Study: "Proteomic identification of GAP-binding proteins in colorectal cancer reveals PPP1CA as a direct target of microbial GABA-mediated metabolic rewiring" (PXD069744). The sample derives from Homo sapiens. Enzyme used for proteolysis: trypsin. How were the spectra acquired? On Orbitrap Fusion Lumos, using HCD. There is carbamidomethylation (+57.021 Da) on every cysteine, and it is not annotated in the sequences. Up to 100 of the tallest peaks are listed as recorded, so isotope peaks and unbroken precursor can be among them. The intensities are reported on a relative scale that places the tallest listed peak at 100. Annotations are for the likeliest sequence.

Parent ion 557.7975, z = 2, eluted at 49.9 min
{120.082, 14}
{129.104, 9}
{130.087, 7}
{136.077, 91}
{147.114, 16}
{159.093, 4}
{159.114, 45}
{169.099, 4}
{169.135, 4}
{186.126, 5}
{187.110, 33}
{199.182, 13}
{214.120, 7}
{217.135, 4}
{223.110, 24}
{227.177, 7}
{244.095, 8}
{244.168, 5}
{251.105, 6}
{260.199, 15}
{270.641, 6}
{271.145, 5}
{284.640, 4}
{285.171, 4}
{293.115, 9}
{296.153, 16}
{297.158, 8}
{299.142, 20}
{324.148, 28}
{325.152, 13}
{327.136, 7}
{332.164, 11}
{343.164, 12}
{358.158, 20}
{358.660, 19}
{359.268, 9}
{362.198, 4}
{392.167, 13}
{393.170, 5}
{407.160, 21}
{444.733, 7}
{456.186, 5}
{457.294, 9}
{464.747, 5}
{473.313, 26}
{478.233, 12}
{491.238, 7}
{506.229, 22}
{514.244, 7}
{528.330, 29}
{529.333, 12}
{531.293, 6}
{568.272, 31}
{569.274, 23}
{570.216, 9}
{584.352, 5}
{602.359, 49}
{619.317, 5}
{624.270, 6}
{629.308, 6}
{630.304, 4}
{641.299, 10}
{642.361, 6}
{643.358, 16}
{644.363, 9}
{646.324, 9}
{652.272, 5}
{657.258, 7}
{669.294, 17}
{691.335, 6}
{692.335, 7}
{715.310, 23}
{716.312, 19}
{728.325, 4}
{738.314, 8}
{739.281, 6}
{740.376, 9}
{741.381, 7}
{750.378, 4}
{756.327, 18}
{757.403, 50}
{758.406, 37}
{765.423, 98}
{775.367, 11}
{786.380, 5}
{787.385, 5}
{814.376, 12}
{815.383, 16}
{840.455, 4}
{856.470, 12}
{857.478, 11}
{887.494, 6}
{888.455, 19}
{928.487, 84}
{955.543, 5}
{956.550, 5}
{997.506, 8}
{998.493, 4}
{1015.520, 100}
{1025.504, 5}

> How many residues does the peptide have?
9 residues in total.

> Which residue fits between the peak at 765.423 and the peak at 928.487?
Delta = 163.064; match: tyrosine (Y) (residue mass 163.063).

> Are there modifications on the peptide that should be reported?
Nope.

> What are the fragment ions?
147.11 y1, 260.20 y2, 359.27 y3, 473.31 y4, 602.36 y5, 765.42 y6, 928.49 y7, 464.75 y7++, 1015.52 y8, 187.11 b2, 756.33 b6, 129.10 y1-H2O, 130.09 y1-NH3, 584.35 y5-H2O, 997.51 y8-H2O, 998.49 y8-NH3, 169.10 b2-H2O, 332.16 b3-H2O, 624.27 b5-H2O, 738.31 b6-H2O, 159.11 a2, 186.13 internal NV-CO, 214.12 internal NV, 223.11 internal SY-CO, 244.10 internal EN, 251.11 internal SY, 293.12 internal YE, 299.14 internal YY-CO, 325.15 internal ENV-H2O, 327.14 internal YY, 343.16 internal ENV, 407.16 internal YEN, 506.23 internal YENV, 136.08 immonium Y

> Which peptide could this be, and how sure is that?
  VSYYENVIK (prob. 99%)